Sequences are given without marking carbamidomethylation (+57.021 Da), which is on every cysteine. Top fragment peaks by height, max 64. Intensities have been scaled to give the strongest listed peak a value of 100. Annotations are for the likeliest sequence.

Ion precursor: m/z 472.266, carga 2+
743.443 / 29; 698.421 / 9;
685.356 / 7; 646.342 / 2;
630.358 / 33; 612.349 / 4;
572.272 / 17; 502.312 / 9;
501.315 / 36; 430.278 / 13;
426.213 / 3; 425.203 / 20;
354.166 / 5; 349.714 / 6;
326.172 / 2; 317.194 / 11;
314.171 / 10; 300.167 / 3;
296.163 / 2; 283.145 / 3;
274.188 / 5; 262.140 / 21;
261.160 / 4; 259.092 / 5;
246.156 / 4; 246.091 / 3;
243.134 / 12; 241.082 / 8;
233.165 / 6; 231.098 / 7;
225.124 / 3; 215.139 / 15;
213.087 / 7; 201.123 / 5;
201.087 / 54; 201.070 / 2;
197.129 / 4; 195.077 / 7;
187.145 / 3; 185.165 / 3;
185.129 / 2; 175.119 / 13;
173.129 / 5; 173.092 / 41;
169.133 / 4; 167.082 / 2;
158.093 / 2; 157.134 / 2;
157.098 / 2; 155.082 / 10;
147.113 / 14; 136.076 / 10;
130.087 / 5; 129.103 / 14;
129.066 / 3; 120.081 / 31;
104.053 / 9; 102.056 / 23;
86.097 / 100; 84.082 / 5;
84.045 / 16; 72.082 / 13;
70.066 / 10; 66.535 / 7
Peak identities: 175.119 [y1 +R]; 246.156 [y2 +A]; 317.194 [y3 +A]; 430.278 [y4 +L]; 501.315 [y5 +A]; 630.358 [y6 +E]; 743.443 [y7 +L]; 201.087 [b2 +AE]; 314.171 [b3 +L]; 158.093 [y1-NH3]; 300.167 [y3-NH3]; 612.349 [y6-H2O]; 296.163 [b3-H2O]; 425.203 [b4-H2O]; 173.092 [a2]; 157.134 [AL-CO internal]; 185.129 [AL internal]; 215.139 [EL-CO internal]; 225.124 [EL-H2O internal]; 243.134 [EL internal]; 84.045 [E-H2O immonium]; 86.097 [L/I immonium]; 102.056 [E immonium]
Hits:
1. AELEALAAR, firm
Formula: C40H70N12O14
Theoretical neutral mass: 942.5134 Da
Explained intensity: 60%
Cleavages seen: 7 of 8
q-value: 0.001
Precursor neutral mass: 942.517 Da
Residues whose order the peaks leave open: A1-E2

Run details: Sampled organism(s): Paracoccus denitrificans PD1222. Proteolytic enzyme: trypsin. Note that the instrument was Q Exactive.